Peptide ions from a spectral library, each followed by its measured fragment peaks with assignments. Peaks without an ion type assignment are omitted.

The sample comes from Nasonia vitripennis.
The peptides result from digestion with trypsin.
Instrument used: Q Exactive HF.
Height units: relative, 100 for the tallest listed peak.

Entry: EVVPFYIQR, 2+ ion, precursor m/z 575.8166
823.443 <100> y6
806.412 <4> y6-NH3
726.389 <17> y5
579.323 <21> y4
416.260 <6> y3
412.225 <34> y6^2
408.190 <5> internal PFY
328.184 <4> b3
310.174 <2> b3-H2O
303.176 <4> y2
245.127 <10> internal PF
229.117 <55> b2
217.133 <15> internal PF-CO
211.107 <12> b2-H2O
201.123 <38> a2
197.127 <2> internal VP
175.118 <6> y1
169.131 <1> internal VP-CO
136.076 <4> Imm-Y
120.081 <5> Imm-F
86.097 <26> Imm-L/I
Chance of being right: 0.99